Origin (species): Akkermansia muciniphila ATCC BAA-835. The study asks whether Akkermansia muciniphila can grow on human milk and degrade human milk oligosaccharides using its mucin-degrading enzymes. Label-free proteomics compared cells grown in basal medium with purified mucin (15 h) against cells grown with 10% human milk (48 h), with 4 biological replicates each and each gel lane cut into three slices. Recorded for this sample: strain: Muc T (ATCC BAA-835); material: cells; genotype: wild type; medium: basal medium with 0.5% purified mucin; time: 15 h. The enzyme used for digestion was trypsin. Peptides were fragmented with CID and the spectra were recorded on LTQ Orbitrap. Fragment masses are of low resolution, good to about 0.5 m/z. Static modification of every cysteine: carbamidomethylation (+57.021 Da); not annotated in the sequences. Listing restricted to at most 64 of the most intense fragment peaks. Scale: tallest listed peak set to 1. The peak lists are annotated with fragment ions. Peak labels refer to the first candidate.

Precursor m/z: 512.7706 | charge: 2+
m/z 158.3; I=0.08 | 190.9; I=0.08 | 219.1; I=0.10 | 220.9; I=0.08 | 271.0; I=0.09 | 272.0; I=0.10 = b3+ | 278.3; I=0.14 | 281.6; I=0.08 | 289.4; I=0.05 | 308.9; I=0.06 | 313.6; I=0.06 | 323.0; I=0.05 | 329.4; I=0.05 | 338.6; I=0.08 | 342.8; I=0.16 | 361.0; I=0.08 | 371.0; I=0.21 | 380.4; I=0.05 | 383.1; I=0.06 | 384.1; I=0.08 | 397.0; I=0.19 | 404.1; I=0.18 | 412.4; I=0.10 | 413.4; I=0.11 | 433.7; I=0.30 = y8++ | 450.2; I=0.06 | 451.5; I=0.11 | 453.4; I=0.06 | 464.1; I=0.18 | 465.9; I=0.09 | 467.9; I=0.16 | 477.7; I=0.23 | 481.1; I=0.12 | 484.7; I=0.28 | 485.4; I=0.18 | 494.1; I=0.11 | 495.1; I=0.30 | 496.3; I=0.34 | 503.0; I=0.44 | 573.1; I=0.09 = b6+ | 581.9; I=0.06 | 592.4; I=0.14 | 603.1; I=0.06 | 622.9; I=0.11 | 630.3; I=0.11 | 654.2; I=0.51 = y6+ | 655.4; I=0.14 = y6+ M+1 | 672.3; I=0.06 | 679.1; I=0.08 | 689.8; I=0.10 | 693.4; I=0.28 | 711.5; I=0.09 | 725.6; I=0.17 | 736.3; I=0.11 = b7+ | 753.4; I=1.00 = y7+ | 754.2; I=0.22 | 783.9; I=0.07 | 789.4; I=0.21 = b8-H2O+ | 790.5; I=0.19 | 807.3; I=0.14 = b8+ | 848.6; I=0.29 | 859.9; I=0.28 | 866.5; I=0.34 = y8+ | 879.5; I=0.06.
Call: ASIVDSYAAK, high
Modified residues: none; Theoretical neutral mass: 1023.5237 Da; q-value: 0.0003; Organism: Akkermansia muciniphila